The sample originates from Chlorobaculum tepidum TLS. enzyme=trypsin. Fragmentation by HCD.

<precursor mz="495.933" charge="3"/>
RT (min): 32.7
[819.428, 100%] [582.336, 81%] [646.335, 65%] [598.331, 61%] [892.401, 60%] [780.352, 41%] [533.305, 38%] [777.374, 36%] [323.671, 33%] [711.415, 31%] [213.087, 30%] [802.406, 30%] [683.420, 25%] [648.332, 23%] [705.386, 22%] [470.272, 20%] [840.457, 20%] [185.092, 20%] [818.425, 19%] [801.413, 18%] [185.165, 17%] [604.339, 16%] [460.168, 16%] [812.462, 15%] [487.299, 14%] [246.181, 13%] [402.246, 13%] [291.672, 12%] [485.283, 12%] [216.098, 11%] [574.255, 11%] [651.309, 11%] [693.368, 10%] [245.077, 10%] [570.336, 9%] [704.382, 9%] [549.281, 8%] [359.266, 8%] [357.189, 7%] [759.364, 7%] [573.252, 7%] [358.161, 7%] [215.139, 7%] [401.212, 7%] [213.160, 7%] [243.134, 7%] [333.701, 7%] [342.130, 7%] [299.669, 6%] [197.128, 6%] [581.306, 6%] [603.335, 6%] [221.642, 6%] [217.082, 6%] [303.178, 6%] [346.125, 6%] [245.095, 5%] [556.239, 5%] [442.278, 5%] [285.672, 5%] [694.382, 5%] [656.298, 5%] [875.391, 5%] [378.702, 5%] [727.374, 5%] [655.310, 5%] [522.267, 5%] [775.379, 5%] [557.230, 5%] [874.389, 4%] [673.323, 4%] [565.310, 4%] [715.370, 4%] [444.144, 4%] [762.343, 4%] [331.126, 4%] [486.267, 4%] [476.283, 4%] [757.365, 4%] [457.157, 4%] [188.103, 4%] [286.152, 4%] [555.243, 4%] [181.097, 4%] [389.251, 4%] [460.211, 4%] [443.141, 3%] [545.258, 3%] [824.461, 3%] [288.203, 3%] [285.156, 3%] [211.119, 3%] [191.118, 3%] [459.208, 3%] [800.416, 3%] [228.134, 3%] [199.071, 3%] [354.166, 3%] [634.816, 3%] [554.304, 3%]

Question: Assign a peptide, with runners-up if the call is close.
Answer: ARELQLEPM[Oxidation]VQR
P(correct): 99%

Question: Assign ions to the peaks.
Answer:
b2-NH3	211.119
y2-NH3	286.152
y5-CH4SO++	291.672
b5++	299.669
y2	303.178
y5++	323.671
b3	357.189
y3	402.246
a4	442.278
b4	470.272
y4-CH4SO	485.283
y9-CH4SO++	533.305
y4	549.281
y9++	565.310
a5	570.336
b5-NH3	581.306
y5-CH4SO	582.336
b5	598.331
y5	646.335
a6	683.420
b6	711.415
y6-H2O	757.365
y6	775.379
a7	812.462
y7-CH4SO	824.461
b7	840.457
Apparently also in the isolation window: GINTDELVK/2 at m/z 494.77, with y2 246.181, b3 285.156, y3 359.266, y5 603.335, y6 704.382, y7 818.425